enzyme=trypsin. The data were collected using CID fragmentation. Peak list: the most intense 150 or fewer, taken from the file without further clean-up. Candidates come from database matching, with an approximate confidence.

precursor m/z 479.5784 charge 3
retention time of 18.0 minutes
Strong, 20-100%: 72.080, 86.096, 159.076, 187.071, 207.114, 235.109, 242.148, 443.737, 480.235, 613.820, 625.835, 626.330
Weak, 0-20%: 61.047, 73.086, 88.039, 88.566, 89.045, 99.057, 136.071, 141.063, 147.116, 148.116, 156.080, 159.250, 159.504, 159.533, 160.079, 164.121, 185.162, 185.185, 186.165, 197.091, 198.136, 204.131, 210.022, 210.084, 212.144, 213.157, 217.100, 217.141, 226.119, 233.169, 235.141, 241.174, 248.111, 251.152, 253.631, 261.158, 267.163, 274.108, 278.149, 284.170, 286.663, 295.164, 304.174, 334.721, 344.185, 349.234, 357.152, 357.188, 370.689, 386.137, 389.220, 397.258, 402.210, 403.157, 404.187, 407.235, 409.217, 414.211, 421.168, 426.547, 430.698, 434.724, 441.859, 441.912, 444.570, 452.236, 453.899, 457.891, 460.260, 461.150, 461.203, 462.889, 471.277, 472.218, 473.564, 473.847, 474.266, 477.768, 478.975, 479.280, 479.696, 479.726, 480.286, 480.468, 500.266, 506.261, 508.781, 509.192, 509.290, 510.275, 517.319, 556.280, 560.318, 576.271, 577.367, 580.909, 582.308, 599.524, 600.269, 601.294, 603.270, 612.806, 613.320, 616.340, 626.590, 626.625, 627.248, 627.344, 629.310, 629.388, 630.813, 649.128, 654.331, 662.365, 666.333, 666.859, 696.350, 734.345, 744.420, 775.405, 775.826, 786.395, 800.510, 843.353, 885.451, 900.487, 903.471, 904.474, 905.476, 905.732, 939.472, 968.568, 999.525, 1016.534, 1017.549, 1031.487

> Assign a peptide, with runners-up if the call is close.
DASFIQNTYLHK
How sure: confident, 99%
Close rivals: n/a

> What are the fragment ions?
86.096  imm L/I
88.039  a1
159.076  a2
187.071  b2
207.114  internal SF-CO
235.109  internal SF
242.148  internal IQ
251.152  internal LH
261.158  internal FI
284.170  y2
389.220  internal FIQ
397.258  y3
403.157  b4-H2O
414.211  internal YLH
421.168  b4
452.236  y7^2+
473.564  p-H2O^3+
500.266  y8-NH3^2+
508.781  y8^2+
560.318  y4
582.308  y9^2+
625.835  y10^2+
775.405  y6
885.451  y7-H2O
903.471  y7
904.474  y7 isotope
905.476  y7 2nd isotope
999.525  y8-NH3
1016.534  y8

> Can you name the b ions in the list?
b2 and b4.

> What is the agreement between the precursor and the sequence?
The theoretical m/z is 479.5771, which gives an error of +2.6 ppm.